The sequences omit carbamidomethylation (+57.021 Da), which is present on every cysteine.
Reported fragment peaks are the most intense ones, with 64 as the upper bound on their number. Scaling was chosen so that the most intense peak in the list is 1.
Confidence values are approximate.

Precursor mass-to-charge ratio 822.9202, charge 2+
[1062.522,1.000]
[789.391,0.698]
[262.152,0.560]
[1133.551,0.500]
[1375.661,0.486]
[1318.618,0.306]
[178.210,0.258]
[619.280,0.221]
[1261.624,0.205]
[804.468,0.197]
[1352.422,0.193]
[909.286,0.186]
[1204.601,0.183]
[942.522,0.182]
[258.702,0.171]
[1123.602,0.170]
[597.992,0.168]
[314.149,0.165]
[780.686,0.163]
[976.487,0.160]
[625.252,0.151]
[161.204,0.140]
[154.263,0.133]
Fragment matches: {"262.152": "y2 +SR", "619.280": "y6", "789.391": "y8 +AV", "1062.522": "y11 +SSV", "1133.551": "y12 +A", "1204.601": "y13 +A", "1261.624": "y14 +G", "1318.618": "y15 +G", "1375.661": "y16 +G"}
Call: IGVGGGAASSVAVQGGDSR
Match confidence: near certain
Theoretical neutral mass: 1643.8227 Da; Matched intensity: 63%; Cleavages seen: 9 of 18; Measured neutral mass: 1643.826 Da; Order not fixed by the main ion series: I1-V3, S9-V11, A12-V13, Q14-D17, S18-R19

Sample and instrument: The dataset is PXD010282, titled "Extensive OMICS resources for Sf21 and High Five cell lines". Organisms in this study: Spodoptera frugiperda and Trichoplusia ni. Sample conditions: strain: High Five; material: cells; extract: tryptic peptides, high pH reversed-phase prefractionated; method: MaxQuant Andromeda peak list, HCD FTMS. Peptides were produced with trypsin as the protease. Note that fragments of known charge are reported as if singly charged.